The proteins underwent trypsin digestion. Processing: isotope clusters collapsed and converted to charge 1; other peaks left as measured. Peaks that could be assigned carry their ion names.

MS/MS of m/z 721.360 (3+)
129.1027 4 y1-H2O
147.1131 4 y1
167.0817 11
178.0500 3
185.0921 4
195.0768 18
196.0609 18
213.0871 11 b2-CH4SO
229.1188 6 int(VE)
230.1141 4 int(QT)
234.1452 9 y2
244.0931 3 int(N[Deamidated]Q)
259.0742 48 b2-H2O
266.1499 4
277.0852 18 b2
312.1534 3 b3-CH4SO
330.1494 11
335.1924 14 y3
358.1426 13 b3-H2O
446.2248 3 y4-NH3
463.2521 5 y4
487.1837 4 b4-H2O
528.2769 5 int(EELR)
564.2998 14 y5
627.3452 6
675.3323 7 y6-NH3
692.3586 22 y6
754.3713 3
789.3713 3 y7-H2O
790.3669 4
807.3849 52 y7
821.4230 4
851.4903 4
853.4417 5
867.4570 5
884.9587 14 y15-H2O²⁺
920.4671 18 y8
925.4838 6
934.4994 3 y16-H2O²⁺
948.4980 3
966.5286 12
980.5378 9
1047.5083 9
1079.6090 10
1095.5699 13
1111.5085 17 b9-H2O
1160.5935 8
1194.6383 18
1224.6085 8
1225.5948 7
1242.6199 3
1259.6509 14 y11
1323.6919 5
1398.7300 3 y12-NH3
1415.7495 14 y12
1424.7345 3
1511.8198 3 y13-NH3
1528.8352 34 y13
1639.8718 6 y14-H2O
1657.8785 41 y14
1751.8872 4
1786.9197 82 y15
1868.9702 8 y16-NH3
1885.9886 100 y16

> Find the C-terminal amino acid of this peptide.
Lysine, i.e. K.

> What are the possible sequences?
EM[Oxidation]VEELRPEIIN[Deamidated]QTQTSK - 98%

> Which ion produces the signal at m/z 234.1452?
m/z 234.1452 is assigned as y2, that is, the last 2 residues (SK), charge 1+.

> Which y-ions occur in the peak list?
y1, y2, y3, y4, y5, y6, y7, y8, y11, y12, y13, y14, y15 and y16.

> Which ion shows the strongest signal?
The ion y16 accounts for m/z 1885.9886: the last 16 residues (VEELRPEIINQTQTSK), charge 1+.